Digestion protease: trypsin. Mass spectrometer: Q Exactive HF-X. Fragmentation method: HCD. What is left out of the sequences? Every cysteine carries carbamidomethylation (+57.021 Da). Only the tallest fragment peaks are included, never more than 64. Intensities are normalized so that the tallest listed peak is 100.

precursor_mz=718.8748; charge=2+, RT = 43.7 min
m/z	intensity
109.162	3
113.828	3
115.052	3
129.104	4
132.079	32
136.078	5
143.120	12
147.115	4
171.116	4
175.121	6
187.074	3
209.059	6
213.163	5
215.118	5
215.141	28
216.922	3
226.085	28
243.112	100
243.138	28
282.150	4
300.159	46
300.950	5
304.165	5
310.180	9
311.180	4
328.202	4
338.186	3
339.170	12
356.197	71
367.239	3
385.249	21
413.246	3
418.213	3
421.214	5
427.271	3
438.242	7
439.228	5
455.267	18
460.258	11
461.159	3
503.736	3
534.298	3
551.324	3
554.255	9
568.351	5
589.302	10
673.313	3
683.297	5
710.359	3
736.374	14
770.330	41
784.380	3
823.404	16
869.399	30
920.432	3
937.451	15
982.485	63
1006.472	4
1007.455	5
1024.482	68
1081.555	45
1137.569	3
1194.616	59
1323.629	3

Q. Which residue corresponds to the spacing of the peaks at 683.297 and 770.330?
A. The step is 87.033; serine (S) has residue mass 87.032 and matches it.

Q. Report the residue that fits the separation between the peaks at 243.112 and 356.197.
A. Peak-to-peak difference 113.085; matches leucine or isoleucine (L/I), residue mass 113.084.

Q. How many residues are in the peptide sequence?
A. A total of 12 residues.

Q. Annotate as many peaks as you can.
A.
| m/z | ion |
|---|---|
| 243.112 | b2 |
| 356.197 | b3 |
| 982.485 | y8 |
| 1081.555 | y9 |
| 770.330 | y6 |
| 869.399 | y7 |
| 226.085 | b2-NH3 |
| 455.267 | b4 |
| 339.170 | b3-NH3 |
| 310.180 | y2 |
| 554.255 | y4 |
| 438.242 | b4-NH3 |
| 421.214 | y3-H2O |
| 568.351 | b5 |
| 136.078 | immonium Y |
| 439.228 | y3 |
| 683.297 | y5 |
| 213.163 | LV internal |
| 215.118 | a2 |
| 328.202 | a3 |
| 147.115 | y1 |
| 129.104 | y1-H2O |
| 551.324 | b5-NH3 |
| 338.186 | b3-H2O |
| 461.159 | SEDE internal |
| 710.359 | precursor-NH3^2+ |
| 427.271 | a4 |

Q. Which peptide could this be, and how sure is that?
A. {"NQLVLVSEDEYK": "near certain, 99%"}

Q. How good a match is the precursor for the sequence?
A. The mass error is +10.8 ppm, as the calculated m/z is 718.8670.

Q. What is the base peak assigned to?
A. The peak at m/z 243.112 comes from b2, that is, the first 2 residues (NQ), charge 1+.

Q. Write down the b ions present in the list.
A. b2, b3, b4 and b5.